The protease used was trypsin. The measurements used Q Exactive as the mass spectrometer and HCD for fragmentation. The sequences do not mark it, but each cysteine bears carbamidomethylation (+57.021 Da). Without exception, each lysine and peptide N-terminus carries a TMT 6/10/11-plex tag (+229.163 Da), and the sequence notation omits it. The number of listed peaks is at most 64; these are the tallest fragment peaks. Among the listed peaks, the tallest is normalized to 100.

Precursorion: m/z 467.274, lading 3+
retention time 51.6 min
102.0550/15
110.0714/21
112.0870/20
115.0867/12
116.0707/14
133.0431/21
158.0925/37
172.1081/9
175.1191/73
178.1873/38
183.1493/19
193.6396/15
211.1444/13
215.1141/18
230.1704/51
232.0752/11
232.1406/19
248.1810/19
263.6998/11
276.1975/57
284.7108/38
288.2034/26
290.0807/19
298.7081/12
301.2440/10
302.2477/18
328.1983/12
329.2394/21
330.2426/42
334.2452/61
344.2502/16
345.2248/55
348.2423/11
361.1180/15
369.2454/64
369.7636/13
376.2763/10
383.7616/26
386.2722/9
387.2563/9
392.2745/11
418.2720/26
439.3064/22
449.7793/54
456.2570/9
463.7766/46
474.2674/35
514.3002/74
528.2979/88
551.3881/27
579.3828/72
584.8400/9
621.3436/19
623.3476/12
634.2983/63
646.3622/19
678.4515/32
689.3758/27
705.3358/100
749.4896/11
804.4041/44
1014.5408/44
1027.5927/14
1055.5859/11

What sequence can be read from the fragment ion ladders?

With a charge of 3+, the precursor at m/z 467.274 amounts to 1398.800 Da as a neutral molecule.

y series, read from the C-terminus, beginning at water plus a proton (19.018):
y1 175.1191: +156.1013 = R
y2 232.1406: +57.0215 = G
y3 345.2248: +113.0842 = L/I
y4 474.2674: +129.0426 = E
y5 634.2983: +160.0309 = C(+57.02)
y6 705.3358: +71.0375 = A
y7 804.4041: +99.0683 = V
y9 1014.5408: +210.1367 = a mass that would fit L/I + P
MH+ exceeds the last y ion by 385.27, corresponding to R with the terminal +229.16

b ladder from the N-terminus, baseline proton = 1.007:
b1 386.2722: +385.2649 = R with the terminal +229.16
b 1055.5859: +669.3137 = a gap, not read here
Step from the last b ion to MH+ less water: 326.21 = a gap, not read here

From these steps alone: R[210.1367 Da]VACELGR. L is written for L/I.

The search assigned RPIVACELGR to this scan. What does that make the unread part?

Gap 210.1367 -> PI (210.137)
Total: 1398.797 Da calculated, 1398.800 Da from the precursor.

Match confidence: very high
Marked peaks: 175.12 = y1 | 232.14 = y2 | 345.22 = y3 | 474.27 = y4 | 634.30 = y5 | 705.34 = y6 | 804.40 = y7 | 1014.54 = y9 | 386.27 = b1 | 193.64 = b1 2+ | 298.71 = b3 2+ | 348.24 = b4 2+ | 383.76 = b5 2+ | 463.78 = b6 2+ | 1055.59 = b7 | 528.30 = b7 2+ | 584.84 = b8 2+ | 158.09 = y1-NH3 | 215.11 = y2-NH3 | 328.20 = y3-NH3 | 456.26 = y4-H2O | 579.38 = b3-NH3 | 678.45 = b4-NH3 | 749.49 = b5-NH3 | 1027.59 = a7 | 183.15 = int(PI-CO) | 211.14 = int(PI) | 232.08 = int(AC) | 290.08 = int(CE) | 361.12 = int(ACE) | 102.06 = Imm-E | 112.09 = Imm-R-NH3 | 133.04 = Imm-C(cam) | 230.17 = intact tag